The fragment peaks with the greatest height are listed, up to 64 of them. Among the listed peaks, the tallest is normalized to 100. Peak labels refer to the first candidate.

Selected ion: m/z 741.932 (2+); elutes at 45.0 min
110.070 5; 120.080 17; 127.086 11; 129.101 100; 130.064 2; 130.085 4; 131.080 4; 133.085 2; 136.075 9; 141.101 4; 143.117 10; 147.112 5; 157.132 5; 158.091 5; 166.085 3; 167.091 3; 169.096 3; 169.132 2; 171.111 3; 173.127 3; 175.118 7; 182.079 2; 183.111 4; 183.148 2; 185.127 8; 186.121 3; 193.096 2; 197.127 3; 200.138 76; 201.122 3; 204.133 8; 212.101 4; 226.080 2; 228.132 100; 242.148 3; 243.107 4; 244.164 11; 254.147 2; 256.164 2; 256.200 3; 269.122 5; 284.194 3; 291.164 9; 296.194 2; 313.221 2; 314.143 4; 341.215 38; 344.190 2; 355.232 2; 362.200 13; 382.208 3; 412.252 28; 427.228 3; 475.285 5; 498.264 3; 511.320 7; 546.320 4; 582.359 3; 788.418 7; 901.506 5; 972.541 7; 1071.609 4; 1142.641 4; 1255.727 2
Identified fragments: 147.112 = y1, 204.133 = y2, 291.164 = y3, 362.200 = y4, 475.285 = y5, 546.320 = y6, 788.418 = y8, 901.506 = y9, 972.541 = y10, 1071.609 = y11, 1142.641 = y12, 1255.727 = y13, 228.132 = b2, 341.215 = b3, 412.252 = b4, 511.320 = b5, 582.359 = b6, 130.085 = y1-NH3, 186.121 = y2-H2O, 344.190 = y4-H2O, 129.101 = a1, 200.138 = a2, 313.221 = a3, 143.117 = internal-AV-CO, 157.132 = internal-AI-CO, 171.111 = internal-AV, 185.127 = internal-AI, 242.148 = internal-AVA, 243.107 = internal-NQ, 256.164 = internal-AIA, 284.194 = internal-IAV, 314.143 = internal-NQA, 355.232 = internal-AIAV, 427.228 = internal-AINQ
Top candidate: (+57.02)-VAIAVAINQAIASGK - 75%; alternatively something else - 25%

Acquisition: Runs compare knockout and wild-type samples across two acquisition batches. The later batch pairs liver and lung samples from individual knockout and wild-type animals; the earlier batch splits samples into H and L groups. The peptides result from digestion with trypsin. Fragmentation mode: HCD.